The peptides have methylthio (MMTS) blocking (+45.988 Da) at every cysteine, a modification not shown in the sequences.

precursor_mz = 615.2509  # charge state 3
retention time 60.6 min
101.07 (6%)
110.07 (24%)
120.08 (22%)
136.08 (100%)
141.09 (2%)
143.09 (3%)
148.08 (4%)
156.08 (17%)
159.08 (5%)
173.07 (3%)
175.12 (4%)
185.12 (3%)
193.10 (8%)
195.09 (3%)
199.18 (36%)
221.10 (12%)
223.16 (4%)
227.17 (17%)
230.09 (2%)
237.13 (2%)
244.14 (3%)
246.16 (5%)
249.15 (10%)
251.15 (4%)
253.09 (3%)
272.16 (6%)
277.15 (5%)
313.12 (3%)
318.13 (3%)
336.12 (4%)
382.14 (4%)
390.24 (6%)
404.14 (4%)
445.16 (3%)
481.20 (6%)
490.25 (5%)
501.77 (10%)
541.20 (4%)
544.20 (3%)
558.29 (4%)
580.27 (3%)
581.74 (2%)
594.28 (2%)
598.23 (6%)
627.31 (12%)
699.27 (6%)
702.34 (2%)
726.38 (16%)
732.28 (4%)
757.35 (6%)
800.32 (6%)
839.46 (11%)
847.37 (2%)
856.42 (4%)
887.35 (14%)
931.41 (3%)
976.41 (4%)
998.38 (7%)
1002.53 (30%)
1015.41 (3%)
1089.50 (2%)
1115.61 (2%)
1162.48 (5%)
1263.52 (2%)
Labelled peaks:
| m/z | ion |
|---|---|
| 110.07 | Imm-H |
| 120.08 | Imm-F |
| 136.08 | Imm-Y |
| 156.08 | y1 |
| 193.10 | a2 |
| 195.09 | int. GH |
| 237.13 | y2-H2O |
| 336.12 | b3 |
| 404.14 | y3 |
| 541.20 | y4 |
| 581.74 | y10^2 |
| 699.27 | y6 |
| 800.32 | y7 |
| 887.35 | y8 |
| 998.38 | y9-NH3 |
| 1015.41 | y9 |
| 1162.48 | y10 |
| 1263.52 | y11 |
Call: YGDGTSTFQSTTGHCVH, 99%
Cleavages seen: 10 of 16 | Order not fixed by the main ion series: Y1-D3, G4-S6, T12-G13, C15-V16

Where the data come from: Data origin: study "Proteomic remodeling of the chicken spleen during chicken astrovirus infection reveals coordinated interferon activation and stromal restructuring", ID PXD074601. In terms of species, the sample is from Gallus gallus. Recorded for this sample: strain: specific-pathogen-free White Leghorn; material: spleen; time: 4 days post-infection. Protein cleavage by trypsin. Instrument for these spectra: Q Exactive.